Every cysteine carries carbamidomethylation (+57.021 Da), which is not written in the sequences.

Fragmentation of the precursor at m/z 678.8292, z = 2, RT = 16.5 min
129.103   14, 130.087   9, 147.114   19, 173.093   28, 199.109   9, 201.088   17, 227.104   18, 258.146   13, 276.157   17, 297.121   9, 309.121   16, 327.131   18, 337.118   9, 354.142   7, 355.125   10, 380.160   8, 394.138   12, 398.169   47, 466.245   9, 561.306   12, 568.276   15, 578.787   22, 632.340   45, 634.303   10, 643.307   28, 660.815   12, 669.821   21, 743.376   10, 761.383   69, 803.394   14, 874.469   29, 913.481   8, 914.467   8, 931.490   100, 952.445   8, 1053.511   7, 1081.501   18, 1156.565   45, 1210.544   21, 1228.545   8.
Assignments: 147.114 -> y1; 276.157 -> y2; 561.306 -> y4; 632.340 -> y5; 761.383 -> y6; 874.469 -> y7; 931.490 -> y8; 466.245 -> y8(2+); 1156.565 -> y11; 578.787 -> y11(2+); 643.307 -> y12(2+); 201.088 -> b2; 355.125 -> b4; 952.445 -> b10; 1081.501 -> b11; 1210.544 -> b12; 129.103 -> y1-H2O; 130.087 -> y1-NH3; 258.146 -> y2-H2O; 743.376 -> y6-H2O; 913.481 -> y8-H2O; 914.467 -> y8-NH3; 634.303 -> y12-H2O(2+); 337.118 -> b4-H2O; 173.093 -> a2; 327.131 -> a4; 1053.511 -> a11; 669.821 -> prec-H2O(2+)
Candidate peptides:
1) AED[Dehydrated]GAGLEAREEK - 0.90
Mods: dehydration on D3
Molecular formula: C55H89N17O23
Matched intensity: 78%
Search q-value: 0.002
Stretches of unproven order: D3-G4

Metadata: The sample: run type: standard; material: synthetic tryptic peptide pool. Acquisition: HCD on Orbitrap Fusion ETD. The sample consists of synthetic peptides.